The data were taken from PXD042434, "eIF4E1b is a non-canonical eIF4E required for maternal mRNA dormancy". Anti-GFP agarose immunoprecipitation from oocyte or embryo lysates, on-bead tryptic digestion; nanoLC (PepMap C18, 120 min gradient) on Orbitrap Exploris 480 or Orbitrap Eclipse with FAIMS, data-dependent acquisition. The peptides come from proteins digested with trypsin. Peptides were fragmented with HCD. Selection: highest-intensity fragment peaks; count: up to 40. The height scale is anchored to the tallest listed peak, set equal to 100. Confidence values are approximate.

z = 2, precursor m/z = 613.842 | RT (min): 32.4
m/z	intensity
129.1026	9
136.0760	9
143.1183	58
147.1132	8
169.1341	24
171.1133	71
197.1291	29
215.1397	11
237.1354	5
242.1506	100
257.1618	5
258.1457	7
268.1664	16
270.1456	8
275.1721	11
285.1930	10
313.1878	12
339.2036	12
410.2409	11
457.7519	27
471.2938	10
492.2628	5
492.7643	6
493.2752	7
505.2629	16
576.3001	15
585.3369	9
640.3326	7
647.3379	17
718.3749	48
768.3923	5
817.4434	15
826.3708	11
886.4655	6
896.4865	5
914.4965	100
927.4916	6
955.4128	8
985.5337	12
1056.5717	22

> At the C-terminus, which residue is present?
K, lysine.

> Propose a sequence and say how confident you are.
{"AVAAPVAAATEQK": "99%"}

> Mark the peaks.
| m/z | ion |
|---|---|
| 242.1506 | b3 |
| 914.4965 | y9 |
| 171.1133 | b2 |
| 143.1183 | a2 |
| 718.3749 | y7 |
| 197.1291 | int. PV |
| 457.7519 | y9 2+ |
| 169.1341 | int. PV-CO |
| 1056.5717 | y11 |
| 647.3379 | y6 |
| 505.2629 | y4 |
| 268.1664 | int. APV |
| 576.3001 | y5 |
| 817.4434 | y8 |
| 985.5337 | y10 |
| 339.2036 | int. VAAP |
| 313.1878 | b4 |
| 410.2409 | b5 |
| 275.1721 | y2 |
| 285.1930 | a4 |
| 129.1026 | y1-H2O |
| 147.1132 | y1 |
| 493.2752 | y10 2+ |
| 258.1457 | y2-NH3 |
| 896.4865 | y9-H2O |
| 257.1618 | y2-H2O |

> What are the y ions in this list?
y1, y2, y4, y5, y6, y7, y8, y9, y10 and y11.